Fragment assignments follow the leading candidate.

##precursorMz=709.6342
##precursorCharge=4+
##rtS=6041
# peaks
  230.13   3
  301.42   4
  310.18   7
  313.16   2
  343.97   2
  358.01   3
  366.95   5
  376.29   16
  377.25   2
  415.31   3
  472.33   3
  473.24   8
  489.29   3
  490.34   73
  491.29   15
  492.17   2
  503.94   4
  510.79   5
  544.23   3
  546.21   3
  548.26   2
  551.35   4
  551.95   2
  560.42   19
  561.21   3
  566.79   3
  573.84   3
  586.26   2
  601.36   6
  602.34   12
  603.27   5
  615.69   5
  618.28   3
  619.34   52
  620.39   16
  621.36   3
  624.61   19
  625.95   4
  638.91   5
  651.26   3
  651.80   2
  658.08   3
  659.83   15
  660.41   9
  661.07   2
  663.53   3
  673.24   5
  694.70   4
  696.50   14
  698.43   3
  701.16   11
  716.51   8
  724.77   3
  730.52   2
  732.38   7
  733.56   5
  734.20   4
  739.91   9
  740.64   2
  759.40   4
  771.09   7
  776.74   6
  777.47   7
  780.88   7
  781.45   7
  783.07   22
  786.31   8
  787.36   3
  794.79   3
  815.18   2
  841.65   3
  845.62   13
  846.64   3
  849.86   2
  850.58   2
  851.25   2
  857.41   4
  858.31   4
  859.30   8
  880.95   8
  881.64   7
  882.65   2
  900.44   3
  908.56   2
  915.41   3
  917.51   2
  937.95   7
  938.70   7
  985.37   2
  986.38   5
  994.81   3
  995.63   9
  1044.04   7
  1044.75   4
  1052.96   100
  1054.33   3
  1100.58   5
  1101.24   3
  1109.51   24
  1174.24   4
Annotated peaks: 376.29 [y(1)]; 490.34 [y(2)]; 619.34 [y(3)]; 732.38 [y(4)]; 859.30 [y(13)++]; 548.26 [b(5)]; 560.42 [b(8)++]; 624.61 [b(9)++]; 659.83 [b(10)++]; 716.51 [b(11)++]; 845.62 [b(13)++]; 880.95 [b(14)++]; 1052.96 [b(17)++]; 1109.51 [b(18)++]; 473.24 [y(2)-NH3]; 602.34 [y(3)-NH3]; 377.25 [y(1) iso1]; 491.29 [y(2) iso1]; 603.27 [y(3)-NH3 iso1]; 620.39 [y(3) iso1]
Best candidate: LASYLDK[+229.1629]VQALEEANNDLENK[+229.1629]
Confidence: 99%
Next best: nothing close
Molecular formula: C118[13C]8H205N29[15N]2O42; Intensity explained: 54%; Protein match: Keratin, type I cytoskeletal 9 (KRT9, P35527); Residues: 164-184; Neutral mass: 2834.508 Da; Order taken from the database: L1-L5, D6-V8, N15-D17

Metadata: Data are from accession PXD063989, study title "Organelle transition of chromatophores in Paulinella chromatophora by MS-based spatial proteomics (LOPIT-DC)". Sample from Paulinella chromatophora. Sample details: material: cells; channels: 10 differential centrifugation fractions plus whole cell lysate. Proteins were cut into peptides with trypsin. Fragment spectra were generated by CID and measured on Orbitrap Fusion Lumos. Low-resolution MS/MS; allow 0.5 m/z on fragment masses.